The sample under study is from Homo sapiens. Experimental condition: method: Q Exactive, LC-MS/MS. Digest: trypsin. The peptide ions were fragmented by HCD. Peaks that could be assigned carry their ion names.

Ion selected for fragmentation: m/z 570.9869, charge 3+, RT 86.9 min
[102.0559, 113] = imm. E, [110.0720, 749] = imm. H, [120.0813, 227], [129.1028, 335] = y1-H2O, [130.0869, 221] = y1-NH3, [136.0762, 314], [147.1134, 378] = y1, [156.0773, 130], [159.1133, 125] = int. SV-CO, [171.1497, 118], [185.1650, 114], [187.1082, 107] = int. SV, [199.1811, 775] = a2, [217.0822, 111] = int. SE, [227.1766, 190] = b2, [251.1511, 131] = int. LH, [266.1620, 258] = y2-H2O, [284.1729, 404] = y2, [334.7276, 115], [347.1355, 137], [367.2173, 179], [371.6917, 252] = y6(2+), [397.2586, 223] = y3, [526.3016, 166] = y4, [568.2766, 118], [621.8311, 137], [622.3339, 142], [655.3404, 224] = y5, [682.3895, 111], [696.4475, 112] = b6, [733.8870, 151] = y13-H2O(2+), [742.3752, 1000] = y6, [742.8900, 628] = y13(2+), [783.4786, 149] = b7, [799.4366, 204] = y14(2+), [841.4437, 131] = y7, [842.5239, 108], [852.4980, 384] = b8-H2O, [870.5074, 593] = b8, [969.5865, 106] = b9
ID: LILREASSVSEELHK
Match probability: 99%
Theoretical neutral mass: 1709.9312 Da | Mass error: +4.5 ppm | Share of listed intensity explained: 81% | Bond coverage: 11 of 14 | From protein: Alpha-ketoglutarate-dependent dioxygenase FTO (FTO, Q9C0B1) | Position in protein: 49-63 | Order taken from the database: L3-A6